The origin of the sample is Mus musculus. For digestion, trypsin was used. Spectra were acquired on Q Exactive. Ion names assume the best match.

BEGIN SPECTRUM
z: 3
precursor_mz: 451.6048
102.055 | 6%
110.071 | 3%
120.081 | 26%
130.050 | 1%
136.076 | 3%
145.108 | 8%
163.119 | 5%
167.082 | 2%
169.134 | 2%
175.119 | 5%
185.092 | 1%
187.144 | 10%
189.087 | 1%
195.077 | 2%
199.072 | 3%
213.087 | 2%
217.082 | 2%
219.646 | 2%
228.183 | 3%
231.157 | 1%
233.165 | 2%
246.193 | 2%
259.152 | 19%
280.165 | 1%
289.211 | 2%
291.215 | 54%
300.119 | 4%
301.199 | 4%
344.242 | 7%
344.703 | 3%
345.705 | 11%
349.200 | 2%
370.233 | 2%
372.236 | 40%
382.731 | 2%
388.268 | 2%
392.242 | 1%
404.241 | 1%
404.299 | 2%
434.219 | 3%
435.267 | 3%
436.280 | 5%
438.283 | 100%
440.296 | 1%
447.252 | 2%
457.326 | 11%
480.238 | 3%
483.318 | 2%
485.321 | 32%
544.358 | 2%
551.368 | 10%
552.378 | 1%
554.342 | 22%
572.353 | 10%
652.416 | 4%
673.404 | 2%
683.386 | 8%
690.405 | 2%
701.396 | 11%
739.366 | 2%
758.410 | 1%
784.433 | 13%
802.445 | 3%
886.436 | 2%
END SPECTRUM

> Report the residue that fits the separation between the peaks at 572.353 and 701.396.
Spacing 129.043 -> glutamate (E), residue mass 129.043.

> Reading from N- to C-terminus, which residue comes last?
Lysine [K].

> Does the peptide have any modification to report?
Yes, the peptide bears an iTRAQ 4-plex tag on the N-terminus and an iTRAQ 4-plex tag on K9.

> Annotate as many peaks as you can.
{"291.215": "y1+", "438.283": "y2+", "219.646": "y2++", "551.368": "y3+", "652.416": "y4+", "259.152": "b1+", "372.236": "b2+", "485.321": "b3+", "572.353": "b4+", "701.396": "b5+", "802.445": "b6+", "554.342": "b4-H2O+", "683.386": "b5-H2O+", "784.433": "b6-H2O+", "231.157": "a1+", "344.242": "a2+", "457.326": "a3+", "544.358": "a4+", "673.404": "a5+", "189.087": "internal SE-CO", "199.072": "internal SE-H2O", "217.082": "internal SE", "102.055": "imm(E)", "120.081": "imm(F)", "145.108": "whole tag"}

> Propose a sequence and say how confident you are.
[iTRAQ4plex]-NLLSETIFK[iTRAQ4plex] (0.99)

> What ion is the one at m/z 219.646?
It is y2++ at m/z 219.646: the last 2 residues (FK), charge 2+.

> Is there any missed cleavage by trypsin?
Missed cleavages: none.

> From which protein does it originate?
A-kinase anchor protein 3 (Akap3, O88987), residues 602 to 610.

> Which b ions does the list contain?
b1, b2, b3, b4, b5 and b6.